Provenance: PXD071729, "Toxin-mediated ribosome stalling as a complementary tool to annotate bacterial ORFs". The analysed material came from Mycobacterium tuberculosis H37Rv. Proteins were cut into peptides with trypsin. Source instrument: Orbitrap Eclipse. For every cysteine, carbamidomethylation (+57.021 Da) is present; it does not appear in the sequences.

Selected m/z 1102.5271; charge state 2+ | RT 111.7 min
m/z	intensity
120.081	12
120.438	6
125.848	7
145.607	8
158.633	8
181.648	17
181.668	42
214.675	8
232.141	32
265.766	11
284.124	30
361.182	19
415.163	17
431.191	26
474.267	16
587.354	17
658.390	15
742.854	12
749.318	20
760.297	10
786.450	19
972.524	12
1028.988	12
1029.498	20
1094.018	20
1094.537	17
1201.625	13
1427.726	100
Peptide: FPGEMNTPEQTWQALLEGR
How sure: 99%
Close rivals: nothing close
Elemental formula: C97H146N26O31S
Calculated mass: 2203.0368 Da
Precursor error: +1.3 ppm
Explained intensity: 71%
Taxon: Mycobacterium tuberculosis
Neutral mass: 2203.040 Da
Peak assignments: Imm-F at 120.081 | y2 at 232.141 | internal PGE at 284.124 | y3 at 361.182 | internal PGEM at 415.163 | b4 at 431.191 | y4 at 474.267 | y5 at 587.354 | y6 at 658.390 | b7-NH3 at 760.297 | y7 at 786.450 | y8 at 972.524 | y18++ at 1028.988 | y18++ isotope at 1029.498 | precursor-NH3++ at 1094.018 | y10 at 1201.625 | y12 at 1427.726